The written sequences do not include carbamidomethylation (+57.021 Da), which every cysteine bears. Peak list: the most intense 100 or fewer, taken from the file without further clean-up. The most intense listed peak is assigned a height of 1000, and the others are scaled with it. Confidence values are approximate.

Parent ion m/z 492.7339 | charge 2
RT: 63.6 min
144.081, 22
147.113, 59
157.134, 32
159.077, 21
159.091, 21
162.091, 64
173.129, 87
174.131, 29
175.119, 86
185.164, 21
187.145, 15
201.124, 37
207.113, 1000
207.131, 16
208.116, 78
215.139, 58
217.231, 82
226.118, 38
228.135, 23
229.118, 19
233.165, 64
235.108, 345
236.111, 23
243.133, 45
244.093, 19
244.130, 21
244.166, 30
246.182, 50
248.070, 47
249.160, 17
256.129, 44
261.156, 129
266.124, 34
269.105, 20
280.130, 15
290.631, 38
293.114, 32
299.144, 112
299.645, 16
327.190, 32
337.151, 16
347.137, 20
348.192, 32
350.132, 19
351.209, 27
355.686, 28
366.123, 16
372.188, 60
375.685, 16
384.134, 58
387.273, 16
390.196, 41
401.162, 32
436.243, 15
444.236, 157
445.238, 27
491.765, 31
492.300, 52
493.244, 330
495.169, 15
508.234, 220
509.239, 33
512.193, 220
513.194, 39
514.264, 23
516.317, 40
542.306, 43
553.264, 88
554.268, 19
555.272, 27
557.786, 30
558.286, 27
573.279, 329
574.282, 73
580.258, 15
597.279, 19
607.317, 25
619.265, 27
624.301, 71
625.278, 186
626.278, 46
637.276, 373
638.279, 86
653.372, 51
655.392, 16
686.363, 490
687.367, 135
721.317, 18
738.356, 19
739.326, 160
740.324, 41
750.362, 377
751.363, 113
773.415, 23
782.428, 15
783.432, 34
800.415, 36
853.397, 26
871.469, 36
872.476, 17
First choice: SFIEWM(+15.99)R (almost certain, 99%)
Elemental formula: C45H65N11O12S | Intensity explained: 53% | Bond coverage: 4 of 6 | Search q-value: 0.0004 | Precursor neutral mass: 983.453 Da
Fragment ions: 159.091 = imm W, 175.119 = y1, 207.113 = a2, 208.116 = a2 13C, 235.108 = b2, 236.111 = b2 13C, 348.192 = b3, 375.685 = y5 2+, 444.236 = y3-CH4SO, 445.238 = y3-CH4SO 13C, 508.234 = y3, 509.239 = y3 13C, 573.279 = y4-CH4SO, 574.282 = y4-CH4SO 13C, 619.265 = y4-H2O, 637.276 = y4, 638.279 = y4 13C, 686.363 = y5-CH4SO, 687.367 = y5-CH4SO 13C, 750.362 = y5, 751.363 = y5 13C
Probable co-eluting peptide: DMHQILDAYENK [z=3] - 147.113 = y1, 261.156 = y2, 384.134 = b3, 390.196 = y3, 512.193 = b4, 553.264 = y4, 624.301 = y5, 625.278 = b5, 738.356 = b6, 739.326 = y6

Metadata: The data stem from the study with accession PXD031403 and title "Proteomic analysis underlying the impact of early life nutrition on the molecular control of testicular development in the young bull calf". Derived from Bos taurus. Sample conditions: material: testes parenchyma. Enzymatic digestion was performed using trypsin. MS2 spectra: HCD, acquired on Q Exactive.